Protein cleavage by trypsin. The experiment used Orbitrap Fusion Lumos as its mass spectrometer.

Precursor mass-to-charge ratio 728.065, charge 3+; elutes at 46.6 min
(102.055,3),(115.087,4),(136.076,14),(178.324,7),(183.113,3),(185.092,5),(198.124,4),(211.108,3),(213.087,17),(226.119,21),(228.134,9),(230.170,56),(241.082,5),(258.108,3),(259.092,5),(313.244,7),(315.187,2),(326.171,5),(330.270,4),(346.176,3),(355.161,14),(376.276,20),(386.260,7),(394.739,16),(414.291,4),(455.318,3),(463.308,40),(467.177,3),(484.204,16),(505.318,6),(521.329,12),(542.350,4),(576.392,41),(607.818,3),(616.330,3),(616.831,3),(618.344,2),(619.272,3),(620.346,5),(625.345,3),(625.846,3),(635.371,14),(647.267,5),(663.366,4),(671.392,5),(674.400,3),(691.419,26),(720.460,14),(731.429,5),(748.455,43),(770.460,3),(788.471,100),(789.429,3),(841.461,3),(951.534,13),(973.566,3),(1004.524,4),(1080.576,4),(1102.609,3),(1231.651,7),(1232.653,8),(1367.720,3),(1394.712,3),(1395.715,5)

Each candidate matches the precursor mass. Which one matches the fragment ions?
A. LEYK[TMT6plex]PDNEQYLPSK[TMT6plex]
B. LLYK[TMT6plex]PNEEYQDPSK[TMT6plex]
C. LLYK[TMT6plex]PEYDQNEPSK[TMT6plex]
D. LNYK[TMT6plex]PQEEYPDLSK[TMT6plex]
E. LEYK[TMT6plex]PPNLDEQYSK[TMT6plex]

Choice D (LNYK[TMT6plex]PQEEYPDLSK[TMT6plex]). For the b and y ions, the match counts are 2 for A, 2 for B, 2 for C, 15 for D and 2 for E.

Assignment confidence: 99%
Identified fragments: 788.47 y5 | 230.17 intact tag | 748.46 b4 | 576.39 y3 | 463.31 y2 | 691.42 y4 | 226.12 internal-PQ | 376.28 y1 | 213.09 internal-PD | 484.20 internal-PQEE | 394.74 y5²⁺ | 720.46 a4 | 355.16 internal-PQE | 635.37 internal-NYK[TMT6plex] | 136.08 immonium Y | 951.53 y6 | 521.33 internal-YK[TMT6plex] | 228.13 b2 | 1232.65 b8 isotope | 1231.65 b8 | 1395.72 b9 isotope | 259.09 internal-EE | 185.09 internal-PD-CO | 241.08 internal-EE-H2O | 731.43 b4-NH3 | 326.17 internal-PDL | 647.27 internal-PQEEY | 198.12 internal-PQ-CO | 1080.58 y7 | 1394.71 b9 | 973.57 b6 | 616.83 b8²⁺ isotope | 616.33 b8²⁺ | 102.06 immonium E | 1102.61 b7 | 770.46 y5-H2O | 211.11 b2-NH3 | 607.82 b8-NH3²⁺ | 455.32 internal-K[TMT6plex]P | 258.11 internal-QE